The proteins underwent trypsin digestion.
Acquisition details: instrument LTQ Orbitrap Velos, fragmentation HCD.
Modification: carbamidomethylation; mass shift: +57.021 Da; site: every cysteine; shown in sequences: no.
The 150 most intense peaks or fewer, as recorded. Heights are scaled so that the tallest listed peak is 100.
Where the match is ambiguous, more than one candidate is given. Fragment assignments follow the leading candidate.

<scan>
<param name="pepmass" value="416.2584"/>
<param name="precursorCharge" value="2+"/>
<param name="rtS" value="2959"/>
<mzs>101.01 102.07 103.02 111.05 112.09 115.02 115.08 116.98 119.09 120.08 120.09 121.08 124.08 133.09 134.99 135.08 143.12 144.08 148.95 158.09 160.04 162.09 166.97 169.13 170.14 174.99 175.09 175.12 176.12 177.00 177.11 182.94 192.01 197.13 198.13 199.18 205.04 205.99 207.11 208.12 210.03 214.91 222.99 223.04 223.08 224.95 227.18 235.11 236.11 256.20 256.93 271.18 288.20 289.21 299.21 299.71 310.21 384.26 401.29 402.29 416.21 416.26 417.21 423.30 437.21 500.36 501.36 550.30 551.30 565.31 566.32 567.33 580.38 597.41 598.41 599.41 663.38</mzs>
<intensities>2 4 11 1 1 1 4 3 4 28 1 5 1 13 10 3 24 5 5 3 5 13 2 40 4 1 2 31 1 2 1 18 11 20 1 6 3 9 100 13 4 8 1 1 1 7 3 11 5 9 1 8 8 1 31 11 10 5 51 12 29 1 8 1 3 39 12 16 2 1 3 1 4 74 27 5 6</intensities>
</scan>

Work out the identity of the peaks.
* 207.11 = a2
* 597.41 = y5
* 401.29 = y3
* 169.13 = internal PV-CO
* 500.36 = y4
* 175.12 = y1
* 299.21 = y5++
* 120.08 = imm. F
* 598.41 = y5 13C
* 197.13 = internal PV
* 208.12 = a2 13C
* 501.36 = y4 13C
* 402.29 = y3 13C
* 299.71 = y5++ 13C
* 235.11 = b2
* 310.21 = internal PVL
* 271.18 = y2-NH3
* 288.20 = y2
* 199.18 = internal LL-CO
* 384.26 = y3-NH3
* 121.08 = imm. F 13C
* 599.41 = y5 13C2
* 170.14 = internal PV-CO 13C
* 580.38 = y5-NH3
* 227.18 = internal LL
* 158.09 = y1-NH3
* 416.26 = precursor++
* 423.30 = internal PVLL
* 112.09 = imm. R-NH3
* 198.13 = internal PV 13C
* 289.21 = y2 13C
* 176.12 = y1 13C

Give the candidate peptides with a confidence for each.
- SFPVLLR: 0.98

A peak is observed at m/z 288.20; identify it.
m/z 288.20 = y2; the last 2 residues (LR), charge 1+.

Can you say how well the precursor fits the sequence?
Using the theoretical m/z of 416.2580, one obtains an error of +1.0 ppm.